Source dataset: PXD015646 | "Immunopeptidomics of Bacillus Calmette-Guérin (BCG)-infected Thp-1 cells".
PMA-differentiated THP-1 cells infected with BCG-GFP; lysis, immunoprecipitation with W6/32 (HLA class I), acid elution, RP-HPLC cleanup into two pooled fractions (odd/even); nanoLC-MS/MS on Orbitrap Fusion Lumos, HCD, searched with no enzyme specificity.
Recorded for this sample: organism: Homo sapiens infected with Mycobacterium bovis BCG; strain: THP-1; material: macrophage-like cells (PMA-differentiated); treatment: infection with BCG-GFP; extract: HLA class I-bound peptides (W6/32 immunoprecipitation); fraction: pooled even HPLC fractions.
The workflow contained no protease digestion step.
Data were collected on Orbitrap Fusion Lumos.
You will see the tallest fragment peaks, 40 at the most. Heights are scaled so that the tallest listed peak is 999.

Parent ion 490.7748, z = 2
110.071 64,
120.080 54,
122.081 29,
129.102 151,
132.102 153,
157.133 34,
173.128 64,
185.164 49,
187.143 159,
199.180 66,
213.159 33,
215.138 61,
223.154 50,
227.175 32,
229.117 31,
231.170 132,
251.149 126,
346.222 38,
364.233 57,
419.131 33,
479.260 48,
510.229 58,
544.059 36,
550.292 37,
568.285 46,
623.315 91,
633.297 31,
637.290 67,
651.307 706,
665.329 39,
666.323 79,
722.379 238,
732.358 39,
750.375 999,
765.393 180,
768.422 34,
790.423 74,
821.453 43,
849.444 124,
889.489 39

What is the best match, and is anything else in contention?
1. HLIDGDVVL [confident]

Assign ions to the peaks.
110.071 (Imm-H); 132.102 (y1); 199.180 (int(LI-28)); 213.159 (y2-18); 223.154 (a2); 227.175 (int(LI)); 229.117 (int(ID)); 231.170 (y2); 251.149 (b2); 346.222 (b3-18); 364.233 (b3); 479.260 (b4); 623.315 (a6); 633.297 (b6-18); 651.307 (b6); 722.379 (a7); 732.358 (b7-18); 750.375 (b7); 821.453 (a8); 849.444 (b8)

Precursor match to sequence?
Error +1.2 ppm vs. calculated m/z 490.7742.